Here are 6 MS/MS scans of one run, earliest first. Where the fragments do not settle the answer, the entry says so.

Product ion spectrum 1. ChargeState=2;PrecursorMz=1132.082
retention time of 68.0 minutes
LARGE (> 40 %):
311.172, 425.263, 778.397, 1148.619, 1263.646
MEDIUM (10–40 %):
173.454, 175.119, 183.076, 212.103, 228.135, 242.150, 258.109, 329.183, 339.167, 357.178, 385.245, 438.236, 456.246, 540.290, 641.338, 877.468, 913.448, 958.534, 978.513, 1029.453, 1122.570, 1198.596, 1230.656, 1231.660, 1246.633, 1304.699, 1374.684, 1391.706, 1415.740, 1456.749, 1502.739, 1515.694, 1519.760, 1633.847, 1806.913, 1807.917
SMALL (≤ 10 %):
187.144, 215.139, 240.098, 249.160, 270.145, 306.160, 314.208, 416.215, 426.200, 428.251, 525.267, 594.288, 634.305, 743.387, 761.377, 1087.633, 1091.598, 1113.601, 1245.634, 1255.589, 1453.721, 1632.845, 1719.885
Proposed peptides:
1. EAGVVSSLQQN[Deamidated]GITVHTDHIR as its M+1 isotope | 90%
Formula: C95H156N30O34
Peak labels: 175.119 [y1+], 183.076 [b2-H2O+], 187.144 [int IT-CO], 215.139 [int IT], 228.135 [int AGV], 240.098 [b3-H2O+], 242.150 [int LQ], 258.109 [b3+], 314.208 [int ITV], 329.183 [a4+], 339.167 [b4-H2O+], 357.178 [b4+], 416.215 [int SSLQ], 425.263 [y3+], 428.251 [a5+], 438.236 [b5-H2O+], 456.246 [b5+], 525.267 [b6-H2O+], 540.290 [y4+], 641.338 [y5+], 761.377 [y6-NH3+], 778.397 [y6+], 877.468 [y7+], 978.513 [y8+], 1091.598 [y9+], 1122.570 [precursor-H2O++], 1148.619 [y10+], 1245.634 [y11-H2O+], 1246.633 [y11-H2O+ 13C], 1263.646 [y11+], 1374.684 [y12-NH3+], 1391.706 [y12+], 1502.739 [y13-NH3+], 1519.760 [y13+], 1632.845 [y14+], 1633.847 [y14+ 13C], 1719.885 [y15+], 1806.913 [y16+], 1807.917 [y16+ 13C]

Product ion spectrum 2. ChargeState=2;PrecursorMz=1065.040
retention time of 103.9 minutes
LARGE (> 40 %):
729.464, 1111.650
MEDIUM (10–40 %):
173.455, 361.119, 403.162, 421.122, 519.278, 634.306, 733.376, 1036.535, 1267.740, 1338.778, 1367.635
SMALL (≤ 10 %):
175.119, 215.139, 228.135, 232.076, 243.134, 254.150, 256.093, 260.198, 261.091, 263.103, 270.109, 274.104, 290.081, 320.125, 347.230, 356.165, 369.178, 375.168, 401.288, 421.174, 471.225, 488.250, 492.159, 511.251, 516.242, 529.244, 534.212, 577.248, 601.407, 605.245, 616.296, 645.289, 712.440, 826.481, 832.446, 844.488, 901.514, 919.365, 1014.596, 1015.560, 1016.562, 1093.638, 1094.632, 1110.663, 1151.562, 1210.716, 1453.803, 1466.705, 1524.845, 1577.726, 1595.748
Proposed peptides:
1. AC[Carbamidomethyl]EMLADAGVPLGN[Deamidated]QTVLLR | 99%
Formula: C90H153N25O30S2 | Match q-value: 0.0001
Peak labels: 175.119 [y1+], 228.135 [int AGV], 232.076 [b2+], 254.150 [int GVP], 261.091 [int EM], 290.081 [int C[Carbamidomethyl]E], 361.119 [b3+], 401.288 [y3+], 421.122 [int C[Carbamidomethyl]EM], 492.159 [b4+], 511.251 [int PLGN[Deamidated]Q], 577.248 [a5+], 601.407 [y5+], 605.245 [b5+], 712.440 [y6-NH3+], 729.464 [y6+], 826.481 [y7-H2O+], 844.488 [y7+], 901.514 [y8+], 919.365 [b9+], 1014.596 [y9+], 1093.638 [y10-H2O+], 1094.632 [y10-NH3+], 1111.650 [y10+], 1210.716 [y11+], 1267.740 [y12+], 1338.778 [y13+], 1453.803 [y14+], 1524.845 [y15+]

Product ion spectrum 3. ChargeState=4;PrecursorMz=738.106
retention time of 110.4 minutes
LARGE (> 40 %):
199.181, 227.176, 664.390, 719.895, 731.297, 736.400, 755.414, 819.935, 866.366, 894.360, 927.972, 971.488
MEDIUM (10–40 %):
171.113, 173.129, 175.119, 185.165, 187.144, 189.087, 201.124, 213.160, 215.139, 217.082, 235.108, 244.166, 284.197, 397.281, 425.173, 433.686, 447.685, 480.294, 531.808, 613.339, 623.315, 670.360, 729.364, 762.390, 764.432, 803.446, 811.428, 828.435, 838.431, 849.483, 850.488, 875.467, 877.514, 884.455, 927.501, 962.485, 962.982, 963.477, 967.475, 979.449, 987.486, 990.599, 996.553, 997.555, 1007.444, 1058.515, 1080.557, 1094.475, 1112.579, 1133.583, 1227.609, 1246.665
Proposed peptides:
1. DTERDNYLSSEEAVNYGLIDSVFRR as its M+1 isotope | 99%
Formula: C126H194N36O46 | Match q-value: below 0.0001
Peak labels: 171.113 [int AV], 173.129 [int LS-CO], 175.119 [y1+], 189.087 [a2+], 199.181 [int LI-CO], 201.124 [int LS], 217.082 [b2+], 227.176 [int LI], 284.197 [int GLI], 447.685 [b7++], 531.808 [y9++], 613.339 [y10++], 664.390 [y5+], 670.360 [y11++], 719.895 [y12++], 731.297 [b6+], 755.414 [y13++], 762.390 [y6-NH3+], 811.428 [y14-NH3++], 819.935 [y14++], 866.366 [a7+], 875.467 [y7-NH3+], 884.455 [y15++], 894.360 [b7+], 927.972 [y16++], 962.485 [y17-H2O++], 962.982 [y17-NH3++], 963.477 [y17-NH3++ 13C], 971.488 [y17++], 979.449 [a8+], 1007.444 [b8+], 1094.475 [b9+]

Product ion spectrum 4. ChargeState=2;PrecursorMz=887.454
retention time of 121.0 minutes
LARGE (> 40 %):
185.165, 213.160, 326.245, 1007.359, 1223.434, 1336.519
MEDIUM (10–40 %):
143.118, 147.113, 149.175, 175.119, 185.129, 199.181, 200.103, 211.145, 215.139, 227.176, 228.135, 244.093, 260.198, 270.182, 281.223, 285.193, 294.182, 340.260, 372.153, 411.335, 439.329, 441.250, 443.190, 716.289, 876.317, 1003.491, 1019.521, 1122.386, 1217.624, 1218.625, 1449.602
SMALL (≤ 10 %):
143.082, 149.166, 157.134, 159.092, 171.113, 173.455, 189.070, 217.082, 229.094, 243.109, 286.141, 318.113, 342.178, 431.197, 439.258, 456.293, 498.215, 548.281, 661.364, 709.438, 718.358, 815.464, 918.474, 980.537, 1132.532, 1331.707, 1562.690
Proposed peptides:
1. NEQAIC[Carbamidomethyl]EIVVELEAR as its M+1 isotope | 55%
2. anything else | 45%
Peak labels: 175.119 [y1+], 244.093 [b2+], 372.153 [b3+], 443.190 [b4+], 815.464 [y7+], 1217.624 [y10+], 1218.625 [y10+ 13C]

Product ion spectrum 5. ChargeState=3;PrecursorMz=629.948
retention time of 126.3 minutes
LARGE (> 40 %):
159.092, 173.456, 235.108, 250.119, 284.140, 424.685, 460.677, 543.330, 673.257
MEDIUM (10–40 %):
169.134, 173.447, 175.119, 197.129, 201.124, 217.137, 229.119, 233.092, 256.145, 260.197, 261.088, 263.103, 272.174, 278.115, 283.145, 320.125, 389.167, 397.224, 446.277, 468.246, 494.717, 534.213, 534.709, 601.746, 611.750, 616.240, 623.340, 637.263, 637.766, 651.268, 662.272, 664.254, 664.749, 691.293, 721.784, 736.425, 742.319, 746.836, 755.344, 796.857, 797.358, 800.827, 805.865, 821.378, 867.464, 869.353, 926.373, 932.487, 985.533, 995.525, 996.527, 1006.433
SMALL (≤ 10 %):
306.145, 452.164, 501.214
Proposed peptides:
1. NYTGFALDFYDPWIK and a calcium ion in place of two protons (+37.947 Da), position not fixed by the fragments | 40%
2. anything else | 60%
Peak labels: 159.092 [imm W], 250.119 [a2+], 260.197 [y2+], 261.088 [b2-NH3+], 278.115 [b2+], 306.145 [int TGF], 397.224 [int PWI], 446.277 [y3+], 543.330 [y4+], 637.263 [b6-NH3+], 755.344 [y12++], 796.857 [y13-H2O++], 797.358 [y13-NH3++], 805.865 [y13++]

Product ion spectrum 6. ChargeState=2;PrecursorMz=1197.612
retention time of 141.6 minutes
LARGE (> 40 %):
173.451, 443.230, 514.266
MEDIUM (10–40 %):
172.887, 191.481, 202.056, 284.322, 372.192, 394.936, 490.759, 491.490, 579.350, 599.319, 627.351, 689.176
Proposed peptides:
1. Q[Ammonia-loss]FLAALAMGAEGIQC[Carbamidomethyl]GTIFLTAK | 30%
2. QFLAALAMGAEGIQ[Ammonia-loss]C[Carbamidomethyl]GTIFLTAK | 5%
3. anything else | 65%
The peaks do not settle the modification site.
Peak labels for the leading candidate: 372.192 [b3+], 443.230 [b4+], 514.266 [b5+], 579.350 [y5+], 627.351 [b6+]

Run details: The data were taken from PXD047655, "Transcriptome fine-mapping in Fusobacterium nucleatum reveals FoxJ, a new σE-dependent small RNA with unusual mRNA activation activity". Sample from Fusobacterium nucleatum subsp. nucleatum ATCC 23726. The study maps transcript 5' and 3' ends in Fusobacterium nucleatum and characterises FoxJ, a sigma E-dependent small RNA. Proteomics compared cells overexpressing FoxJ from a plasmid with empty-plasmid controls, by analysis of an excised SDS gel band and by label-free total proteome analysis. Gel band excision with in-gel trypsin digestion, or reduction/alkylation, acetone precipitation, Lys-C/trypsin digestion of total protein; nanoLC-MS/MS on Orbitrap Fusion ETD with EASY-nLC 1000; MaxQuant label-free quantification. Sample details: strain: ATCC 23726; material: cells; genome: NZ_CP028109.1. The protease here was trypsin. Fragmentation: HCD; instrument: Orbitrap Fusion.